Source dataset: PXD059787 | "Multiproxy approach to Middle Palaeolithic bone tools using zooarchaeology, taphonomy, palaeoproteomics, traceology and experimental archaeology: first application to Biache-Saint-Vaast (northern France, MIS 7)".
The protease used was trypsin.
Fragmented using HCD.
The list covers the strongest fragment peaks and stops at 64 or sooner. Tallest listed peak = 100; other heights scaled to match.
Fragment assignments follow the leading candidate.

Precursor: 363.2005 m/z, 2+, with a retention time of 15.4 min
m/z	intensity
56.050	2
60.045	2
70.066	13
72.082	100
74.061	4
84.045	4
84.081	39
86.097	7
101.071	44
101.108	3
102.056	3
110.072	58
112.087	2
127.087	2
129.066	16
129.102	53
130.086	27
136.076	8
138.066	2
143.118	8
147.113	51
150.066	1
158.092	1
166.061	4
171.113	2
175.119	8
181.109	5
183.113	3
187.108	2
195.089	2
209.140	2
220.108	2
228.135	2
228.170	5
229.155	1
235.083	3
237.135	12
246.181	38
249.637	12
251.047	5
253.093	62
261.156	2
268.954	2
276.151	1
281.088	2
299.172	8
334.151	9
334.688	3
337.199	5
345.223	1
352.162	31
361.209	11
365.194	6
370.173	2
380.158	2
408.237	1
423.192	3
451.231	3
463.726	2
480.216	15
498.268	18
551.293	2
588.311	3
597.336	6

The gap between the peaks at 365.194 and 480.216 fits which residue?
A difference of 115.022 is observed; it matches aspartate (D), residue mass 115.027.

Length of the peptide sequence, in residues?
Its length is 7 residues.

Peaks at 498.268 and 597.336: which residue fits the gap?
Observed 99.068, residue mass 99.068, matched to valine (V).

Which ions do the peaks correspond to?
y1 at 147.113; y2 at 246.181; y3 at 361.209; y4 at 498.268; y4++ at 249.637; y5 at 597.336; y5++ at 299.172; y6++ at 334.688; b2 at 129.066; b3 at 228.135; b4 at 365.194; b5 at 480.216; y1-H2O at 129.102; y1-NH3 at 130.086; y2-H2O at 228.170; y2-NH3 at 229.155; a2 at 101.071; a4 at 337.199; internal AV-CO at 143.118; internal AV at 171.113; internal VH-CO at 209.140; internal VH at 237.135; internal HD at 253.093; internal VHD at 352.162; internal VHDV at 451.231; immonium V at 72.082; immonium K-NH3 at 84.081; immonium K at 101.108; immonium H at 110.072

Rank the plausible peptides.
GAVHDVK
Estimated probability: 0.99

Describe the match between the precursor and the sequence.
Theory gives m/z 363.2007; the error is then -0.5 ppm.

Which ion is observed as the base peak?
The ion immonium V gives the peak at m/z 72.082; it corresponds to the immonium ion of valine.